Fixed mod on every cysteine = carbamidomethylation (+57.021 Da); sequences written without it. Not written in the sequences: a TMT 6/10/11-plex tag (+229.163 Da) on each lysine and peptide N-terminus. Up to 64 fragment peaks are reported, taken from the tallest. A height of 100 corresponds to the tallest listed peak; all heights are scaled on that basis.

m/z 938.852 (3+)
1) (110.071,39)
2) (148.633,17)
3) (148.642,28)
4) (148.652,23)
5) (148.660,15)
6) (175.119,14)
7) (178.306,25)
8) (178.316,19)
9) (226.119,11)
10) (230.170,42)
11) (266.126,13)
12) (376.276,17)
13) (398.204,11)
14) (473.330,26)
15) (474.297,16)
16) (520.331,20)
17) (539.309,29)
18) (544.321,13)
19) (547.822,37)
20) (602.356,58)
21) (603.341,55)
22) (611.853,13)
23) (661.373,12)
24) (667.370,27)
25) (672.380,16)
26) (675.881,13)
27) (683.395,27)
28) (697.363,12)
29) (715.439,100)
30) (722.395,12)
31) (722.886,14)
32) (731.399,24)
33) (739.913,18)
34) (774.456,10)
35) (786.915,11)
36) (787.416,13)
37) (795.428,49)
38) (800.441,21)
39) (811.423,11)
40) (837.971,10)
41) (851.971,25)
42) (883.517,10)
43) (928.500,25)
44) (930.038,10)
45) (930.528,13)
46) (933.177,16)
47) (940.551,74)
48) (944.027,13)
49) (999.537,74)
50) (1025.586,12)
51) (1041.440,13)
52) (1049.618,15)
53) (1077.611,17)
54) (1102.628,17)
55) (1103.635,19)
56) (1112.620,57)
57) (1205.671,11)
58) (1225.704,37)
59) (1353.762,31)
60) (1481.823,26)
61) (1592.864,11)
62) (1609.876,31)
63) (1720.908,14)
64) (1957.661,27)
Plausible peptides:
1. LMQLPQHQQQQLLAQQQQQLR | 99%
Molecular formula: C118[13C]4H205N38[15N]O35S
Calculated mass: 2813.5286 Da
Measured neutral mass: 2813.534 Da
Stretches of unproven order: L1-M2, P5-Q6, Q18-L20
Explained peaks:
1) (110.071,39) imm(H)
2) (148.633,17) ?
3) (148.642,28) ?
4) (148.652,23) ?
5) (148.660,15) ?
6) (175.119,14) y1
7) (178.306,25) ?
8) (178.316,19) ?
9) (226.119,11) PQ internal
10) (230.170,42) intact tag
11) (266.126,13) QH internal
12) (376.276,17) ?
13) (398.204,11) ?
14) (473.330,26) ?
15) (474.297,16) b2
16) (520.331,20) ?
17) (539.309,29) b7^2
18) (544.321,13) y4
19) (547.822,37) ?
20) (602.356,58) b3
21) (603.341,55) b8^2
22) (611.853,13) ?
23) (661.373,12) ?
24) (667.370,27) b9^2
25) (672.380,16) y5
26) (675.881,13) ?
27) (683.395,27) ?
28) (697.363,12) ?
29) (715.439,100) b4
30) (722.395,12) b10-H2O^2
31) (722.886,14) b10-NH3^2
32) (731.399,24) b10^2
33) (739.913,18) ?
34) (774.456,10) ?
35) (786.915,11) b11-NH3^2
36) (787.416,13) b11-NH3^2 M+1
37) (795.428,49) b11^2
38) (800.441,21) y6
39) (811.423,11) ?
40) (837.971,10) ?
41) (851.971,25) b12^2
42) (883.517,10) ?
43) (928.500,25) y7
44) (930.038,10) ?
45) (930.528,13) ?
46) (933.177,16) precursor-NH3^3
47) (940.551,74) b6
48) (944.027,13) b14^2
49) (999.537,74) y8
50) (1025.586,12) ?
51) (1041.440,13) ?
52) (1049.618,15) a7
53) (1077.611,17) b7
54) (1102.628,17) ?
55) (1103.635,19) ?
56) (1112.620,57) y9
57) (1205.671,11) b8
58) (1225.704,37) y10
59) (1353.762,31) y11
60) (1481.823,26) y12
61) (1592.864,11) y13-NH3
62) (1609.876,31) y13
63) (1720.908,14) y14-NH3
64) (1957.661,27) ?
Likely also present: FM[+15.9949]CQGGDFTAGNGTGGESIYGSK (3+), giving y1 376.276, y3 520.331, y4 683.395, y6 883.517, b7 1041.440

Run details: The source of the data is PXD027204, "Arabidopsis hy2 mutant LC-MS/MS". Sample from Arabidopsis thaliana. Seedlings lysed in urea/SDS buffer, FASP digestion, TMT6 labelling, offline pre-fractionation on Ultimate 3000, nano-LC-MS/MS on Orbitrap Fusion Lumos with EASY-nLC; Proteome Discoverer 2.1 and Scaffold Q+. Peptides were generated by digestion with trypsin. The measurements used Orbitrap Fusion Lumos as the mass spectrometer and HCD for fragmentation.